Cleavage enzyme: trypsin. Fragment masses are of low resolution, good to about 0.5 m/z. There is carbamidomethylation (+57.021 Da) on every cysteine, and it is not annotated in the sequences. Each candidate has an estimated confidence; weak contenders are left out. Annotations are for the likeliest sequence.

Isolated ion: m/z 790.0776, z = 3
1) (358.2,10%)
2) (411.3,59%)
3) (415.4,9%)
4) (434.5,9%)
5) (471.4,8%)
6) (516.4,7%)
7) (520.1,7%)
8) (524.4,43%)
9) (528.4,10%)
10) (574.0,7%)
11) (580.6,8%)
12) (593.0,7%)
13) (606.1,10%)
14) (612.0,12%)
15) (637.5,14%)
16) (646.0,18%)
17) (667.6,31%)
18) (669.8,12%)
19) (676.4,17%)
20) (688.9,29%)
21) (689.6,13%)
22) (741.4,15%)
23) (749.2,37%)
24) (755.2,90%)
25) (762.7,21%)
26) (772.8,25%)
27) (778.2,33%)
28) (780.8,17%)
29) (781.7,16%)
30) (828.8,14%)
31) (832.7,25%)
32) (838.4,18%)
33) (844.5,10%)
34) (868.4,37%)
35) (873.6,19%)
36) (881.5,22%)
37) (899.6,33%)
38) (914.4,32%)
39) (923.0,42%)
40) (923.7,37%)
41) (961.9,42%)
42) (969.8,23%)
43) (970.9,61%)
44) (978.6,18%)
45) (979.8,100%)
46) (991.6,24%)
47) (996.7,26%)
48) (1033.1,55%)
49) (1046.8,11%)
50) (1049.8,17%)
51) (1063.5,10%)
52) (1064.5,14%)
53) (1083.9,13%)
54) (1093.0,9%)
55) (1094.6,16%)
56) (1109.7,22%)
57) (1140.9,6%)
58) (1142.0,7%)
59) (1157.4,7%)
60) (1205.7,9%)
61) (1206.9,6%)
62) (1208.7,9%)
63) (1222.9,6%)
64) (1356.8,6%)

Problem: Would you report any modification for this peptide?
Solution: Yes. Modification entry: a heavy SILAC label on K5 and a heavy SILAC label on R21.

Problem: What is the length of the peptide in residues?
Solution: It has 21 residues.

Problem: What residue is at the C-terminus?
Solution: Arginine, symbol R.

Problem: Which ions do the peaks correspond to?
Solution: y(3) +PER(+10) = 411.3, y(4) +L = 524.4, y(5) +L = 637.5, y(7) +DF = 899.6, y(9) +QL = 1140.9, y(18)²⁺ = 1033.1, b(7) = 755.2, b(13) = 1356.8, b(17)²⁺ = 923.0, b(18)²⁺ +L = 979.8, b(20)²⁺ +PE = 1093.0, y(7)-H2O = 881.5, b(8)-H2O = 838.4, b(10)-H2O²⁺ = 520.1, b(18)-H2O²⁺ = 970.9

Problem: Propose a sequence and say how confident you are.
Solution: TAMGK(+8)EETLSTAQLDFLLPER(+10) 99%

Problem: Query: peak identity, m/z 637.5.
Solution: The annotation at m/z 637.5 is y(5), which stands for the last 5 residues (LLPER), charge 1+.

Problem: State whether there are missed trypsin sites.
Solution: Missed cleavages: none.